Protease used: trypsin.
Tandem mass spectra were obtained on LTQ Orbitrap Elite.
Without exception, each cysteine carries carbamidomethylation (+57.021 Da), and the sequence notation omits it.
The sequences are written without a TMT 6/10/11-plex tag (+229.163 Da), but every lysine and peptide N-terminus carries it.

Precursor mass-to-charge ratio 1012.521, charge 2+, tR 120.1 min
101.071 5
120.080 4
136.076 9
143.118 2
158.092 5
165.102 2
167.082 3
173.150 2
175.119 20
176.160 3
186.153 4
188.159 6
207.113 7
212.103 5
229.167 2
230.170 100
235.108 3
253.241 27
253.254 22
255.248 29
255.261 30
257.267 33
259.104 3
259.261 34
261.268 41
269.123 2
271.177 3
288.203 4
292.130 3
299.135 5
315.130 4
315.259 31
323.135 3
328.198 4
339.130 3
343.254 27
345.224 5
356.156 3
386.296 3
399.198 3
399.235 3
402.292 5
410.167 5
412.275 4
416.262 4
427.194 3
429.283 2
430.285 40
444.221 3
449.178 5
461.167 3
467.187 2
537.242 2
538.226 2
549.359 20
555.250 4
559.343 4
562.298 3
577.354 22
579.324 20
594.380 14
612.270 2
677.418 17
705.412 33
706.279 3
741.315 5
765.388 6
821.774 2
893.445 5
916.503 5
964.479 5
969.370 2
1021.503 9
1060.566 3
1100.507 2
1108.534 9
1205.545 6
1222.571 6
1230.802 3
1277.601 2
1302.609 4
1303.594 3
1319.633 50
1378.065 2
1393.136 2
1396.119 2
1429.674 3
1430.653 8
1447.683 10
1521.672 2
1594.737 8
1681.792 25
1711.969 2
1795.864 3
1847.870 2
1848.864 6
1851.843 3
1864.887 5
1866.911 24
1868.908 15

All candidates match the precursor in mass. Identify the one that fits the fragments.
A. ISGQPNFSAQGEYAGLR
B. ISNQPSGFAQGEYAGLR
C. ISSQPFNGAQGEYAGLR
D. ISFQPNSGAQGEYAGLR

Answer: D, ISFQPNSGAQGEYAGLR.

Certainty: high, 99%
Labelled peaks:
mz,ion
101.071,immonium Q
120.080,immonium F
136.076,immonium Y
158.092,y1-NH3
175.119,y1
207.113,SF-CO internal
212.103,PN internal
230.170,intact tag
235.108,SF internal
259.104,NSG internal
271.177,y2-NH3
288.203,y2
292.130,YAG internal
299.135,PNS internal
315.130,QGE internal
315.259,a1
328.198,y3-NH3
343.254,b1
345.224,y3
356.156,PNSG internal
399.235,y4-NH3
402.292,a2
412.275,b2-H2O
416.262,y4
427.194,QPNS internal
430.285,b2
549.359,a3
555.250,PNSGAQ internal
559.343,b3-H2O
562.298,y5-NH3
577.354,b3
579.324,y5
677.418,a4
705.412,b4
765.388,y7
893.445,y8
916.503,b6
964.479,y9
1021.503,y10
1060.566,b8
1108.534,y11
1205.545,y12-NH3
1222.571,y12
1302.609,y13-NH3
1319.633,y13
1429.674,y14-H2O
1430.653,y14-NH3
1447.683,y14
1681.792,y16